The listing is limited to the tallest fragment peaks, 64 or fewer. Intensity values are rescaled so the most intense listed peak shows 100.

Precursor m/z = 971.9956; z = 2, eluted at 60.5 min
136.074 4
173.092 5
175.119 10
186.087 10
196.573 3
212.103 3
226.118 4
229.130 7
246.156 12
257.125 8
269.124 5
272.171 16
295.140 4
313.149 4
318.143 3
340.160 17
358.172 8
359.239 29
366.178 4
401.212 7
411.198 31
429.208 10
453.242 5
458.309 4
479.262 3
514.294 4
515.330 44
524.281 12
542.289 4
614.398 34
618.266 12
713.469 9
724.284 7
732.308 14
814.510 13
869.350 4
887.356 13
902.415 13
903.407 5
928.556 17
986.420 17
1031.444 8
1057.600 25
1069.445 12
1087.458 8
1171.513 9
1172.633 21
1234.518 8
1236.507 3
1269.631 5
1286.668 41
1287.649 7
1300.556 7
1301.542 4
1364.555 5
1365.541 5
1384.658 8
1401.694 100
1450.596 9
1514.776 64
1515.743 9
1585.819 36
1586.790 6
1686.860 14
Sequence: GGAATALDNDENTVVGVIAR
Assignment confidence: secure
Modifications: none | Elemental formula: C80H135N25O31 | Bonds covered: 17 of 19 | Protein: Superoxide dismutase 1 copper chaperone (SMACR_02125, A0A8S8ZUX1) | Protein's organism: Sordaria macrospora | Measured neutral mass: 1941.977 Da | Order taken from the database: G1-A3
Fragment assignments:
internal AT 173.09
y1 175.12
b3 186.09
y2-NH3 229.13
y2 246.16
b4 257.13
b5-H2O 340.16
b5 358.17
y3 359.24
a6 401.21
b6-H2O 411.20
b6 429.21
y4 458.31
y5 515.33
b7-H2O 524.28
b7 542.29
y6 614.40
y7 713.47
y8 814.51
y9 928.56
y10 1057.60
y11 1172.63
y12-NH3 1269.63
y12 1286.67
y13-NH3 1384.66
y13 1401.69
y14 1514.78
y15 1585.82
y16 1686.86

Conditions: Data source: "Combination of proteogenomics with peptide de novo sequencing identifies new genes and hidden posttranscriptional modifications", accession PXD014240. Species of origin: Sordaria macrospora. Sample conditions: strain: R19027 (wild type); genotype: wild type; genome: PRJNA391581; material: mycelium; time: 7 days; medium: BMM liquid medium; method: trypsin digestion, pH 8. Enzyme used for proteolysis: trypsin.